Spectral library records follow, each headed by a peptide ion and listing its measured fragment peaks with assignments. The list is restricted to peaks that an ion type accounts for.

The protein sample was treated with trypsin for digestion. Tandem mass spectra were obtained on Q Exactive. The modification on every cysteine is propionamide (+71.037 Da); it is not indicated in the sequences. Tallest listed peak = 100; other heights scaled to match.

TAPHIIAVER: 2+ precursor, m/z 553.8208
(110.072,18) = imm(H)
(145.097,22) = a2
(158.093,3) = y1-NH3
(173.092,9) = b2
(175.119,21) = y1
(207.125,17) = internal-PH-CO
(223.156,13) = internal-HI-CO
(235.119,97) = internal-PH
(251.151,12) = internal-HI
(252.135,3) = b3-H2O
(287.135,4) = y2-NH3
(306.156,3) = internal-APH
(348.204,16) = internal-PHI
(379.209,4) = a4
(403.229,5) = y3
(407.204,8) = b4
(419.251,72) = y7(2+)
(461.289,3) = internal-PHII
(467.778,66) = y8(2+)
(474.268,24) = y4
(492.293,3) = a5
(503.295,3) = y9(2+)
(520.287,4) = b5
(532.324,3) = internal-PHIIA
(587.352,78) = y5
(700.436,100) = y6
(837.495,31) = y7
(934.548,25) = y8
Match probability: 0.99

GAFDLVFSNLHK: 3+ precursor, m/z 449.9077
(101.072,28) = a2
(110.072,13) = imm(H)
(120.081,100) = imm(F)
(129.066,12) = b2
(129.102,5) = y1-H2O
(130.086,4) = y1-NH3
(147.113,5) = y1
(201.124,20) = internal-DL-CO
(217.098,5) = internal-FS-H2O
(229.119,14) = internal-DL
(235.108,9) = internal-FS
(263.103,22) = internal-FD
(266.162,8) = y2-H2O
(284.172,15) = y2
(376.187,10) = internal-FDL
(511.299,4) = y4
(598.332,15) = y5
(727.390,4) = y6-H2O
(745.400,35) = y6
(844.470,13) = y7
Match probability: 0.99

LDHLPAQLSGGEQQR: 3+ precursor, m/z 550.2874
(101.071,33) = imm(Q)
(110.072,46) = imm(H)
(169.098,15) = internal-PA
(175.119,44) = y1
(200.103,13) = internal-AQ
(201.123,17) = a2
(297.157,16) = internal-PAQ
(366.177,52) = b3
(431.232,57) = y3
(479.262,53) = b4
(617.300,29) = y5
(647.351,22) = b6
(674.322,80) = y6
(761.354,100) = y7
(775.408,33) = b7
(874.445,28) = y8
Match probability: 0.99